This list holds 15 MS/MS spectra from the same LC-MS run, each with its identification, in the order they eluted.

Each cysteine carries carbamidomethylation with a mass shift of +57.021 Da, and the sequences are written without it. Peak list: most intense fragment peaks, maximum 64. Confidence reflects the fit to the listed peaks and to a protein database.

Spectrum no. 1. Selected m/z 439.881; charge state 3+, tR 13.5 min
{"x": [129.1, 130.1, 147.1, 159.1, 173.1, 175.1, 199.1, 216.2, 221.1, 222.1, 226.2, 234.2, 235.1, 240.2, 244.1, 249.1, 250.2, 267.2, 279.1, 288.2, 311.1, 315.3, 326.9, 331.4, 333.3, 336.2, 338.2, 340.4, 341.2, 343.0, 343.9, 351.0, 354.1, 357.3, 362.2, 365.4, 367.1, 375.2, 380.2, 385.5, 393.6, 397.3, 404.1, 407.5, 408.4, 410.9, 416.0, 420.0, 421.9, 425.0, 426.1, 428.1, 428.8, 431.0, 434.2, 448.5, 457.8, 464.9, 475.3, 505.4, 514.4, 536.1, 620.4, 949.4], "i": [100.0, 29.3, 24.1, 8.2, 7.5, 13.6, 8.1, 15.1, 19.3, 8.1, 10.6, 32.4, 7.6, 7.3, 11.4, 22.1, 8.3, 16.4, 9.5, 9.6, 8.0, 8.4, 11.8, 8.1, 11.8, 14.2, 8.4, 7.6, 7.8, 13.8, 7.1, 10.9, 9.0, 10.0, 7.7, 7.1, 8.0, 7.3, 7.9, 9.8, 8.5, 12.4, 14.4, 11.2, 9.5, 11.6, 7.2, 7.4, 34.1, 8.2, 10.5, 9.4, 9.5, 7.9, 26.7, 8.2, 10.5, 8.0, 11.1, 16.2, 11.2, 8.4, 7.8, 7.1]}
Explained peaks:
147.1  y1
234.2  y2
333.3  y3
505.4  y5
620.4  y6
397.3  y11³⁺
267.2  b2
407.5  b7²⁺
129.1  y1-H2O
216.2  y2-H2O
249.1  b2-H2O
336.2  b3-H2O
354.1  b3 or y7²⁺
Possible sequences: {"EHSKESDATVSK": "confident, 99%"}
Bond coverage: 7 of 11; Source protein: Splicing regulatory glutamine/lysine-rich protein 1 (Srek1, Q8BZX4); Residues: 447-458

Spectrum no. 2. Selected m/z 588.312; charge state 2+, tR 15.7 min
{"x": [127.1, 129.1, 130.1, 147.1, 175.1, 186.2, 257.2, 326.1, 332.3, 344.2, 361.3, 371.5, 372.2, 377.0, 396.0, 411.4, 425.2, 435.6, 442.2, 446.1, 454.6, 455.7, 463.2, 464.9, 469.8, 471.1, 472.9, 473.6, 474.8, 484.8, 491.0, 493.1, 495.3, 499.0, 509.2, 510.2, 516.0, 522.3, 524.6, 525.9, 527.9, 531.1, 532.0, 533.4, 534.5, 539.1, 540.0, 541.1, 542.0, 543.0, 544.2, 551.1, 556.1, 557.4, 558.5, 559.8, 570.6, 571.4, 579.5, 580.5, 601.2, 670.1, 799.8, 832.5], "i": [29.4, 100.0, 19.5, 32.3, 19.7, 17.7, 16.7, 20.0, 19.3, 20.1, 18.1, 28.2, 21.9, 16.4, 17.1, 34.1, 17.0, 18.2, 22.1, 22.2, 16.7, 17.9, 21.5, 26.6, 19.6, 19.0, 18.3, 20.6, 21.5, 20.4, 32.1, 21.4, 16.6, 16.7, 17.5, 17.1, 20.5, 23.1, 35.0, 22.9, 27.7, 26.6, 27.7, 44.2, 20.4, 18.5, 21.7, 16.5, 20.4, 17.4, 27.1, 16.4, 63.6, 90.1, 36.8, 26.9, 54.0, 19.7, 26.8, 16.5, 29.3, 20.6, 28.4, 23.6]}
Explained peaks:
147.1  y1
332.3  y3
557.4  y5
832.5  y7
559.8  y11²⁺
344.2  b5
491.0  b6
129.1  y1-H2O
257.2  y2-H2O
326.1  b5-H2O
601.2  b7-H2O
579.5  prec-H2O²⁺
558.5  y5 13C
Possible sequences: {"GGGGDFKPQGKK": "confident, 99%"}
Bond coverage: 6 of 11; Source protein: Nucleolin (Ncl, P09405); Residues: 692-703

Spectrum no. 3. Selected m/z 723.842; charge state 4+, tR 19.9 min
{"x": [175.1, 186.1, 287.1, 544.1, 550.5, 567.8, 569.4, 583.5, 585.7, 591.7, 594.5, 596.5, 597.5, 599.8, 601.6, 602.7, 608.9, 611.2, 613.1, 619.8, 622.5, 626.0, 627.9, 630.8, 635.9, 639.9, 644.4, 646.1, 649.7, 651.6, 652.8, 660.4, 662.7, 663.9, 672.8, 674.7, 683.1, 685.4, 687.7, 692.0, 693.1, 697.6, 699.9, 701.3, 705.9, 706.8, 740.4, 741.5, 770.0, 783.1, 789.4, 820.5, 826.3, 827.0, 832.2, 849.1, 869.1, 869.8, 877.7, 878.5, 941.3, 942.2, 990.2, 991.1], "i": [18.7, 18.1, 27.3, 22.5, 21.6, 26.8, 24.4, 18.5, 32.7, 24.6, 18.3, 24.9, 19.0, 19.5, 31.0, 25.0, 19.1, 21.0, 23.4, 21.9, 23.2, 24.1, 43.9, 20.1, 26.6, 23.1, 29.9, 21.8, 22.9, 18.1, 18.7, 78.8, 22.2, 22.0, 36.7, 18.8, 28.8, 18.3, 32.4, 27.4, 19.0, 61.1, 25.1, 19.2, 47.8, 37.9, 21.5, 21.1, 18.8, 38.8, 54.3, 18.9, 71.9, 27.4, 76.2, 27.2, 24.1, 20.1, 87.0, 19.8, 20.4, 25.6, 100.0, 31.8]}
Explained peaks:
175.1  y1
644.4  y11²⁺
672.8  y12²⁺
770.0  y14²⁺
849.1  y16²⁺
877.7  y17²⁺
585.7  y17³⁺
990.2  y19²⁺
660.4  y19³⁺
789.4  y22³⁺
287.1  b3
Possible sequences: {"GDNLQEEQPKGSAGHGTPERQETAAER": "confident, 99%"}
Bond coverage: 9 of 26; Source protein: Xin actin-binding repeat-containing protein 1 (Xirp1, O70373); Residues: 751-777

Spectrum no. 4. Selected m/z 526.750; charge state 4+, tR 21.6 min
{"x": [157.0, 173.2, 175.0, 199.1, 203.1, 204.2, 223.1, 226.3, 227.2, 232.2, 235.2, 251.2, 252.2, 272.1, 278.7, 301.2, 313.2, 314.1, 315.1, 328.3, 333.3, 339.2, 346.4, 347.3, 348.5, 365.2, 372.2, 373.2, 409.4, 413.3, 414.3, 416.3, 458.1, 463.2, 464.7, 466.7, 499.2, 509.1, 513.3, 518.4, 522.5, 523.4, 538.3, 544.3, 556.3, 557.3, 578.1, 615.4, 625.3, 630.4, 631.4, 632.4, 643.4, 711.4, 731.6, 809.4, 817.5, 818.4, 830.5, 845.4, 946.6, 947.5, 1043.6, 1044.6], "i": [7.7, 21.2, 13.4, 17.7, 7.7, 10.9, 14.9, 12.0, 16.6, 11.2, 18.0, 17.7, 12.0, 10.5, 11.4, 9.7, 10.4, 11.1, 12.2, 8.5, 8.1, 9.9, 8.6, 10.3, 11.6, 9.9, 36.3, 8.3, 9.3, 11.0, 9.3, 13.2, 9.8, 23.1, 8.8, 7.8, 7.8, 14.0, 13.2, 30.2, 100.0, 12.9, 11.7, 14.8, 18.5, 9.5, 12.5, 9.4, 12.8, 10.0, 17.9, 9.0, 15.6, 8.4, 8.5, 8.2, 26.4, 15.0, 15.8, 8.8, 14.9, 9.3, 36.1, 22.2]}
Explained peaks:
204.2  y2
333.3  y3
518.4  y5
631.4  y6
817.5  y8
409.4  y8²⁺
946.6  y9
1043.6  y10
630.4  y12²⁺
731.6  y14²⁺
372.2  b4
235.2  b5²⁺
556.3  b6
278.7  b6²⁺
643.4  b7
845.4  b9
466.7  b10²⁺
538.3  b6-H2O
615.4  a7
373.2  b4 13C
632.4  y6 13C
947.5  y9 13C
1044.6  y10 13C
Possible sequences: {"GRGTPSSSDSEPEGELGKEGK": "confident, 99%"}
Bond coverage: 13 of 20; Source protein: Hepatoma-derived growth factor-related protein 2 (Hdgfl2, Q3UMU9); Residues: 386-406

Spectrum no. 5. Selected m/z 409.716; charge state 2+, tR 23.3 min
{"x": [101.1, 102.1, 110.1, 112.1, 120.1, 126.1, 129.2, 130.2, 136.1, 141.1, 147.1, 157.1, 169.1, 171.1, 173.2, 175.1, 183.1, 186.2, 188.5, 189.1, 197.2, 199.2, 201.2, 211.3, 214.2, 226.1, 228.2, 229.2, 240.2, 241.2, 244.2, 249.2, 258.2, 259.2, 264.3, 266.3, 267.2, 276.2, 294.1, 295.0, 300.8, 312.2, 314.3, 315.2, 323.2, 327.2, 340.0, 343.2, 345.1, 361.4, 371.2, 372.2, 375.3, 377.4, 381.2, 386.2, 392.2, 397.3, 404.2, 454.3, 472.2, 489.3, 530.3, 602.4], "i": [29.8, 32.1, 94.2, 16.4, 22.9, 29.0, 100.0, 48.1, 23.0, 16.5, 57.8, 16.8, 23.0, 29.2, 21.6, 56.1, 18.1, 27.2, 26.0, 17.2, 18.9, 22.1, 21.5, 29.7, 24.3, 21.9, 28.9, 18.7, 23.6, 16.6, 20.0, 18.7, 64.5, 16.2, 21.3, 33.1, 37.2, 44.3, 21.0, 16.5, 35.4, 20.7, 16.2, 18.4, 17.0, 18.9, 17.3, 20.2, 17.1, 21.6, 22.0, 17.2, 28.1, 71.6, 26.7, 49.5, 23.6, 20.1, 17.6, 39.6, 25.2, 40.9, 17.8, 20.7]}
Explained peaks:
147.1  y1
276.2  y2
375.3  y3
489.3  y4
602.4  y5
129.2  y1-H2O
199.2  b2-H2O
312.2  b3-H2O
102.1  a1
189.1  a2
Possible sequences: {"ESLNVEK": "confident, 99%"}
Bond coverage: 5 of 6; Source protein: Biorientation of chromosomes in cell division protein 1-like 1 (Bod1l, E9Q6J5); Residues: 2649-2655

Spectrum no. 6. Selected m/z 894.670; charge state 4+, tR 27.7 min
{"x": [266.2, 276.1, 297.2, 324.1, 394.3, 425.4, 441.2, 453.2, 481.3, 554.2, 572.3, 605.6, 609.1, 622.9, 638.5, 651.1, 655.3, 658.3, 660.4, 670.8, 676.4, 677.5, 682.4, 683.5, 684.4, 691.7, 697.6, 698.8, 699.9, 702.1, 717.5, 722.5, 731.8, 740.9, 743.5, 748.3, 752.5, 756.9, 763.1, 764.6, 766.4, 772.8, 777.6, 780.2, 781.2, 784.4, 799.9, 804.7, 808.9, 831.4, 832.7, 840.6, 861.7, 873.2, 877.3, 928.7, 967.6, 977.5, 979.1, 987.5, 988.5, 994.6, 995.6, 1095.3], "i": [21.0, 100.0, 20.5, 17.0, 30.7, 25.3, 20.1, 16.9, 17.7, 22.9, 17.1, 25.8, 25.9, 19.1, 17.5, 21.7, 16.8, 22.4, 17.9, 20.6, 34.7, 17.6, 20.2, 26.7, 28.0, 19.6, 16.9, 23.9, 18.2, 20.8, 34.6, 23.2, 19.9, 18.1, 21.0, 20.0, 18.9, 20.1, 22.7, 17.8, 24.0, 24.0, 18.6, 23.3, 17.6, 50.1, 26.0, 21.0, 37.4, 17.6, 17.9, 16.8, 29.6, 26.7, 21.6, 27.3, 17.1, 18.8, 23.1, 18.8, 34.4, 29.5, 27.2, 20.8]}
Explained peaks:
276.1  y2
676.4  y5
780.2  y16²⁺
808.9  y17²⁺
873.2  y18²⁺
987.5  y20²⁺
1095.3  y22²⁺
425.4  b4
554.2  b5
683.5  b6
784.4  b7
994.6  b9
766.4  b7-H2O
677.5  y5 13C
Possible sequences: {"TEGHEETPLPPAQSQTQEGGPAAGKASGADERDTR": "probable, 90%"}
Bond coverage: 12 of 34; Source protein: Microtubule-associated protein 6 (Map6, Q7TSJ2); Residues: 340-374

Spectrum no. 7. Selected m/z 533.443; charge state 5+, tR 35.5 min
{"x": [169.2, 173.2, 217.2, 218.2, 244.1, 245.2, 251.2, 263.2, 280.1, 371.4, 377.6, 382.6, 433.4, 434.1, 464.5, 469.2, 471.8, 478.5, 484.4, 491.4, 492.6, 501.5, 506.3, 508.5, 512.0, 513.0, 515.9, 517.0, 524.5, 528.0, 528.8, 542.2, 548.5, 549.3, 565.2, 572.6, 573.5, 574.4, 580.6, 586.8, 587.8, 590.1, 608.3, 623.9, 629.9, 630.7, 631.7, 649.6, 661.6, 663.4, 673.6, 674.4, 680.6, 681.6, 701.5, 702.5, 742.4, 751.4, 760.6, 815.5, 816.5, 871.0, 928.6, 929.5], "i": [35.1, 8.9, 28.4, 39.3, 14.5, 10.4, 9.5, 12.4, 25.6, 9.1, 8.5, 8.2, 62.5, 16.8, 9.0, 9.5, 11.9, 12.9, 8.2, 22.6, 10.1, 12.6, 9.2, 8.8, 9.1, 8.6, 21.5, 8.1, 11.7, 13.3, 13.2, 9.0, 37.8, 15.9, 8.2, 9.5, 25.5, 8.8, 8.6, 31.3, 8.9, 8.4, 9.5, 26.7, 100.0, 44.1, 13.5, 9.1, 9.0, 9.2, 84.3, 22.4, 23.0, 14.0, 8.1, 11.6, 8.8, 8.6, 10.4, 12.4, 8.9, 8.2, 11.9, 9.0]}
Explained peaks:
218.2  y2
491.4  y5
701.5  y7
680.6  y12²⁺
760.6  y13²⁺
702.5  b11²⁺
280.1  a2
Possible sequences: {"CFDKFCANTCVDCRKPISADAK": "probable, 90%"}
Bond coverage: 6 of 21; Source protein: Four and a half LIM domains protein 1 (Fhl1, P97447); Residues: 31-52

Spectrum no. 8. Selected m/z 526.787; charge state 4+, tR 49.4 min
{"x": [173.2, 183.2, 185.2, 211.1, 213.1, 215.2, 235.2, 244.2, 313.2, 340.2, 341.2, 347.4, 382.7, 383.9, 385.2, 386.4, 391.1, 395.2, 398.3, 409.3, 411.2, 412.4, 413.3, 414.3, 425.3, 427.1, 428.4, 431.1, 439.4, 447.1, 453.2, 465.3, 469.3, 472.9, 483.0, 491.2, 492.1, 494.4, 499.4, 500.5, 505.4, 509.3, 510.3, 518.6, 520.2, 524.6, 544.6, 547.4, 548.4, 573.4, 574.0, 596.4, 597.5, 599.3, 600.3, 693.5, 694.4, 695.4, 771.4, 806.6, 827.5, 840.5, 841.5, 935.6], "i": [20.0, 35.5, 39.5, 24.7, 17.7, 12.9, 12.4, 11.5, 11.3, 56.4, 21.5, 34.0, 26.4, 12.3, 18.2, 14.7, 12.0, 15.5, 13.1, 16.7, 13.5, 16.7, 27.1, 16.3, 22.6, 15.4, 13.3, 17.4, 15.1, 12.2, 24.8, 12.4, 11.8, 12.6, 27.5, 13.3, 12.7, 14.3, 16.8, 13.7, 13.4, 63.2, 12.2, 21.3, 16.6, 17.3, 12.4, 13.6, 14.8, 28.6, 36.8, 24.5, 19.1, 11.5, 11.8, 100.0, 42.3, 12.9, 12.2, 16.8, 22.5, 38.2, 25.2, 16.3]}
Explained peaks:
412.4  y3
499.4  y4
596.4  y5
693.5  y6
347.4  y6²⁺
806.6  y7
935.6  y8
573.4  y10²⁺
431.1  b4
213.1  b2-H2O
413.3  b4-H2O
599.3  b6-H2O
771.4  b8-H2O
694.4  y6 13C
Possible sequences: {"ETSLEGATAVPLEIPPSHKK": "confident, 99%"}
Bond coverage: 8 of 19; Source protein: Nascent polypeptide-associated complex subunit alpha, muscle-specific form (Naca, P70670); Residues: 1444-1463

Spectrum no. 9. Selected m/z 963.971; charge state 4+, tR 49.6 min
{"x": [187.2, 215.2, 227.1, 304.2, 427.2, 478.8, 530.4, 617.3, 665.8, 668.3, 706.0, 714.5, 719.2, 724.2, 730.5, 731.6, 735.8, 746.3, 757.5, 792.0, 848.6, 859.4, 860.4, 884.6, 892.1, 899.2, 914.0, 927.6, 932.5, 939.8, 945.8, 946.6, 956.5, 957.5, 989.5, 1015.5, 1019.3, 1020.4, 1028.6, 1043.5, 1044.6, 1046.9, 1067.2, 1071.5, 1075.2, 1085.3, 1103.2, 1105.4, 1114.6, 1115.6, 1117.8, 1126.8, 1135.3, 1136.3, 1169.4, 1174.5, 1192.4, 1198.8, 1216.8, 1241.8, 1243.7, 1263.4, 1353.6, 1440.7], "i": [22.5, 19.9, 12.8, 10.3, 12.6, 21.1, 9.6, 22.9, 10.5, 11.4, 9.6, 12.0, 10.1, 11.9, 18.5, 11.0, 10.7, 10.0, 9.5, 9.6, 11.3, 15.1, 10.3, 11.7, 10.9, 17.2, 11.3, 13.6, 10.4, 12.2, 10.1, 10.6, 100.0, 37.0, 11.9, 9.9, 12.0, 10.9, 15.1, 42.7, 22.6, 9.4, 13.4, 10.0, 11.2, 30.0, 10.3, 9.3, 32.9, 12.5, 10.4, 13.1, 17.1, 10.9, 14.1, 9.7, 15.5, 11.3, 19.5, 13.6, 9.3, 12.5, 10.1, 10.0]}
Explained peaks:
304.2  y2
530.4  y4
617.3  y5
730.5  y6
859.4  y7
956.5  y8
478.8  y8²⁺
1043.5  y9
1114.6  y10
1243.7  y11
215.2  b2
1440.7  b14
1085.3  b21²⁺
1192.4  b23²⁺
1241.8  b24²⁺
946.6  b18-H2O²⁺
187.2  a2
731.6  y6 13C
860.4  y7 13C
957.5  y8 13C
1044.6  y9 13C
1115.6  y10 13C
Possible sequences: {"ITPAEETPRTSEAGPDKETASTLVQEASPELSPEER": "probable, 90%"}
Bond coverage: 14 of 35; Source protein: Cholesin (Chlsn, Q9CXL3); Residues: 21-56

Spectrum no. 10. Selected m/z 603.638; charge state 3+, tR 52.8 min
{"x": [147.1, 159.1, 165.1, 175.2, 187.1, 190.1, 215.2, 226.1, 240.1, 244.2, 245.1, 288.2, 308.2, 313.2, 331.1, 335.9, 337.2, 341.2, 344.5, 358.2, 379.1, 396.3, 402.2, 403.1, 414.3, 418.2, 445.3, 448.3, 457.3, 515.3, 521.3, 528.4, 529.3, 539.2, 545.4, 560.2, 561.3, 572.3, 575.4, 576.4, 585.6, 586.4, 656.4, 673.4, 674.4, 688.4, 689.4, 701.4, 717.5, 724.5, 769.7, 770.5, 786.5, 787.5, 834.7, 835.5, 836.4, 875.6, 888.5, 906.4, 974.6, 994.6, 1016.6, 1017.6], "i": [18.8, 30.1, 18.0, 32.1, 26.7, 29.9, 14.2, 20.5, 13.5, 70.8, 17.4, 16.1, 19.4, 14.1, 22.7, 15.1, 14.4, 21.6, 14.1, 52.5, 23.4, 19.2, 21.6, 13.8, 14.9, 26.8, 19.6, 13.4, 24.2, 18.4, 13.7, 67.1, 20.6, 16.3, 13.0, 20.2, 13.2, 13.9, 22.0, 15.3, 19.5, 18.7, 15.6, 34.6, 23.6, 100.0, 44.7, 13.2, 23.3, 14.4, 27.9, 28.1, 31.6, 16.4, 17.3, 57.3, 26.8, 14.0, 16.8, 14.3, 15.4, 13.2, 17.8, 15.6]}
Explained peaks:
147.1  y1
244.2  y2
358.2  y3
457.3  y4
528.4  y5
688.4  y6
835.5  y7
418.2  y7²⁺
906.4  y8
187.1  b2
414.3  b4
515.3  b5
701.4  b6
974.6  b9
341.2  y3-NH3
396.3  b4-H2O
717.5  b13-H2O²⁺
673.4  a6
159.1  imm W
529.3  y5 13C
689.4  y6 13C
836.4  y7 13C
Possible sequences: {"VSKVTWDSAFCAVNPK": "confident, 99%"}
Bond coverage: 12 of 15; Source protein: Coronin-6 (Coro6, Q920M5); Residues: 30-45

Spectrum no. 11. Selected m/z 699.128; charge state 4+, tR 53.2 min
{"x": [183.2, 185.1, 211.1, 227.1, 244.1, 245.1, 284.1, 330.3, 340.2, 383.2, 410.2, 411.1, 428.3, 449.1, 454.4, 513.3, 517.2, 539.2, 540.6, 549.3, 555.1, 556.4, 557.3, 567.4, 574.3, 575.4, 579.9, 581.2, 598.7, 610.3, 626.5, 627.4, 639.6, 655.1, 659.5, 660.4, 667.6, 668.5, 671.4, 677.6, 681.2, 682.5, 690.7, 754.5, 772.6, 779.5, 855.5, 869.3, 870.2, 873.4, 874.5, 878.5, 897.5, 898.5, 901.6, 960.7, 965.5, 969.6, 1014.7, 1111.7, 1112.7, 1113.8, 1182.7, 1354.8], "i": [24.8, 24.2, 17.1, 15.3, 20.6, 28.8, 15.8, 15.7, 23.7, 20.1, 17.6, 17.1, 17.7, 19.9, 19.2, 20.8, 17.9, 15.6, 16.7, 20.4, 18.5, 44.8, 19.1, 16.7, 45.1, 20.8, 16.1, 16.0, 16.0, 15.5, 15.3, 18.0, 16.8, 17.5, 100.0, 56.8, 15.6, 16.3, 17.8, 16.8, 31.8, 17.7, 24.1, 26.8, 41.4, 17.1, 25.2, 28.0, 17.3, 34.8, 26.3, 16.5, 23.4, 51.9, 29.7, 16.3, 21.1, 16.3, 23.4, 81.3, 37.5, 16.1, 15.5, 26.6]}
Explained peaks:
659.5  y6
330.3  y6²⁺
772.6  y7
901.6  y8
1014.7  y9
1111.7  y10
1182.7  y11
1354.8  y13
869.3  y17²⁺
574.3  b6
671.4  b7
873.4  b9
855.5  b9-H2O
556.4  y10²⁺ or b6-H2O
754.5  b8-H2O or y7-H2O
575.4  b6 13C
660.4  y6 13C
1112.7  y10 13C
Possible sequences: {"AGSKETPTTPSPEGVTAAPLEIPISSKK": "probable, 90%"}
Bond coverage: 11 of 27; Source protein: Nascent polypeptide-associated complex subunit alpha, muscle-specific form (Naca, P70670); Residues: 1390-1417

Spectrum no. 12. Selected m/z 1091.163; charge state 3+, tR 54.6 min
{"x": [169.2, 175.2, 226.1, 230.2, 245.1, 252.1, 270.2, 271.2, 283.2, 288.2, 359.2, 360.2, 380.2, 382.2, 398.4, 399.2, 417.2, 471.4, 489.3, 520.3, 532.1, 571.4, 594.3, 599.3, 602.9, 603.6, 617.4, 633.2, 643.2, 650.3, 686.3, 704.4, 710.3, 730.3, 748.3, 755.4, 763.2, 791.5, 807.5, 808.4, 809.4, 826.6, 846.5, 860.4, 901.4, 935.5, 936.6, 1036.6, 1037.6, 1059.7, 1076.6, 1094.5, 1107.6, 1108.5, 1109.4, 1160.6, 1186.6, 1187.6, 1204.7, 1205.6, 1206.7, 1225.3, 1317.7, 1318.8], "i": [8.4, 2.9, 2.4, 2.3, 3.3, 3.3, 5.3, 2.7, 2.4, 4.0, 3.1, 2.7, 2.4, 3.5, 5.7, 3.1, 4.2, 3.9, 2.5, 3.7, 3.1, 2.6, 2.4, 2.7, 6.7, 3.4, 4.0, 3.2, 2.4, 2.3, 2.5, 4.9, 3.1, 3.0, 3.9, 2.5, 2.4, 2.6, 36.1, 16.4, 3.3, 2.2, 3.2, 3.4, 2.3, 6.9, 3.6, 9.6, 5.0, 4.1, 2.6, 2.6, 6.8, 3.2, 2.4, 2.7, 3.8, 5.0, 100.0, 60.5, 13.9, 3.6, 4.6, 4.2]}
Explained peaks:
175.2  y1
288.2  y2
359.2  y3
710.3  y6
807.5  y7
935.5  y8
1036.6  y9
1107.6  y10
1204.7  y11
602.9  y11²⁺
1317.7  y12
489.3  b6
617.4  b7
704.4  b8
791.5  b9
1094.5  b12
270.2  y2-H2O
1186.6  y11-H2O
1187.6  y11-NH3
599.3  b7-H2O
860.4  b10-H2O
808.4  y7 13C
936.6  y8 13C
1037.6  y9 13C
1108.5  y10 13C
1205.6  y11 13C
1318.8  y12 13C
Possible sequences: {"ASGTTAQSSSSESEDGDEDLIPATQPSTYALR": "probable, 90%"}
Bond coverage: 15 of 31; Source protein: Treacle protein (Tcof1, O08784); Residues: 873-904

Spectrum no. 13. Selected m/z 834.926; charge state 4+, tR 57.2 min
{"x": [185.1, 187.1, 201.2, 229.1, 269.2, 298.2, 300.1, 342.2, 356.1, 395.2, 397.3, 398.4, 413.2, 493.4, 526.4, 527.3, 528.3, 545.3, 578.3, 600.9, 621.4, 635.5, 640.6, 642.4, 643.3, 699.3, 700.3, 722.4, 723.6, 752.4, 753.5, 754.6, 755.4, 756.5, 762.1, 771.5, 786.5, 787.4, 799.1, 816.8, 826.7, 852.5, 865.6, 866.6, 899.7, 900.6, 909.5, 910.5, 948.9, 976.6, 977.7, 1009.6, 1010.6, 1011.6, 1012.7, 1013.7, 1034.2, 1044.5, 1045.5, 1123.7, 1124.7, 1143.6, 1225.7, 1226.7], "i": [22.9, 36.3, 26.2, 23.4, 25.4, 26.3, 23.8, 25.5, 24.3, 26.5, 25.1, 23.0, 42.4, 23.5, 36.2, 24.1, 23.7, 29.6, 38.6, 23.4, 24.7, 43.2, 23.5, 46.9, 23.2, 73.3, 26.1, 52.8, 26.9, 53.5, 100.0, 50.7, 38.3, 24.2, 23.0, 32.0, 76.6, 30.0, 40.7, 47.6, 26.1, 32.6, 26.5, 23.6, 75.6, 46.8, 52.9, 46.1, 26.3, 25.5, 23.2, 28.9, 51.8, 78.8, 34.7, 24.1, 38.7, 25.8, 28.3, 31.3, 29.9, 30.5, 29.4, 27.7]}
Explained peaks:
545.3  y5
642.4  y6
699.3  y7
786.5  y8
899.7  y9
865.6  b9
762.1  b15²⁺
948.9  b18²⁺
1034.2  b20²⁺
640.6  b6 or b13-H2O²⁺
643.3  y6 13C
700.3  y7 13C
787.4  y8 13C
900.6  y9 13C
Possible sequences: {"LFQGPPPGAPPTHPQLYPGNASGGVLSGPPM(+15.99)GPK": "probable, 90%"}
Bond coverage: 9 of 33; Source protein: Atrophin-1 (Atn1, O35126); Residues: 205-238

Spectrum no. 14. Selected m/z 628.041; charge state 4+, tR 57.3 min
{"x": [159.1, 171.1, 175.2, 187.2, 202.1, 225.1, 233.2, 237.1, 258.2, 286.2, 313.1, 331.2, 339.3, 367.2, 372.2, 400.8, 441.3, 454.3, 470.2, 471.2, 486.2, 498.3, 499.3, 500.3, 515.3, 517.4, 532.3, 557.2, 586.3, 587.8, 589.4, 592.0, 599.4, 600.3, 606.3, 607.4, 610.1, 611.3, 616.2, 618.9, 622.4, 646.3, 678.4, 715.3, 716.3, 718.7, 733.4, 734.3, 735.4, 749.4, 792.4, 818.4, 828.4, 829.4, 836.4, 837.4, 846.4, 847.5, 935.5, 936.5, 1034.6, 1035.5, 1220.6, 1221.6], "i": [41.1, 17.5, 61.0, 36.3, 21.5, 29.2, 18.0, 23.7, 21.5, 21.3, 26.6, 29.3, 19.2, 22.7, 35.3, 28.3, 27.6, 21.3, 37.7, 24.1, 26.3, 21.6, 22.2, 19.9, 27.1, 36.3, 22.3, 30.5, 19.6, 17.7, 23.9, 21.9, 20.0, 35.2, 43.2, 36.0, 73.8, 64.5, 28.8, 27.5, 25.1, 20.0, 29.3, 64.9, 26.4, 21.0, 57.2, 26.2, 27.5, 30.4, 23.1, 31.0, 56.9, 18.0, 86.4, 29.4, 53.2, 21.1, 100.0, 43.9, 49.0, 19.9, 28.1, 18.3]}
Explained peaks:
175.2  y1
532.3  y4
517.4  y8²⁺
818.4  y19³⁺
286.2  y2-H2O
515.3  y4-NH3
616.2  y5-NH3
Possible sequences: {"GTCHYFANKYSFWLTTVEER": "probable, 85%", "something else": "unlikely, 15%"}
Bond coverage: 4 of 19

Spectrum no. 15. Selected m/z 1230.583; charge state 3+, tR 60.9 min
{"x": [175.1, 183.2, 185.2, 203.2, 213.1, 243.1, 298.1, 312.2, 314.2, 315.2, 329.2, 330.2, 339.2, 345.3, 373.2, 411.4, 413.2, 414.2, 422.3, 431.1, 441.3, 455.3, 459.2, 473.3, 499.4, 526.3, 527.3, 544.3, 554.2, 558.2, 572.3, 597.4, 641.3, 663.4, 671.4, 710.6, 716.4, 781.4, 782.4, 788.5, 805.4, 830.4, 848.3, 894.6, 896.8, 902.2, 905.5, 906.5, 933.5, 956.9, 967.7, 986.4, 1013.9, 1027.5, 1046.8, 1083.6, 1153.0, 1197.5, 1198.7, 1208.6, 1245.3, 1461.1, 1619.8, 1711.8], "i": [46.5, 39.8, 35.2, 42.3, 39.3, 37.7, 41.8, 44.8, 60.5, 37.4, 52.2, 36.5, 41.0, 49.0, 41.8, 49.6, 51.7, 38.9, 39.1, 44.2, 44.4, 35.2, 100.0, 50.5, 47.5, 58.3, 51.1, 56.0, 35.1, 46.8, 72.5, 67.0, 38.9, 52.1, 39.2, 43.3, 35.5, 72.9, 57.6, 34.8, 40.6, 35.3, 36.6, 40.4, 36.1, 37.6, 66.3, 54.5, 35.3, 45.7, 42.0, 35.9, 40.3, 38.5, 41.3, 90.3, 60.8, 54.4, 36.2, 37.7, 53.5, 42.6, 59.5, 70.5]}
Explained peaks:
175.1  y1
422.3  y3
663.4  y5
905.5  y7
1619.8  y13
1083.6  y18²⁺
1245.3  y21²⁺
1461.1  y25²⁺
243.1  b2
473.3  b4
572.3  b5
671.4  b6
554.2  b5-H2O
Possible sequences: {"IEDDVVVTQDSPLILSADCPKEMNDIEQICSR": "probable, 90%"}
Bond coverage: 12 of 31; Source protein: Xaa-Pro aminopeptidase 3 (Xpnpep3, B7ZMP1); Residues: 473-504

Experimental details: The sample comes from Mus musculus. C2C12 myotube nuclear extracts incubated with His-tagged PGC-1α CTD (or no bait), RNase A or RNasin pretreatment; His pull-down, TCA precipitation, trypsin digest, C18 cleanup; nanoLC-MS/MS DDA on Orbitrap Fusion Lumos; Progenesis export. The peptides result from digestion with trypsin. Fragments were measured at unit resolution, so match them within 0.5 m/z.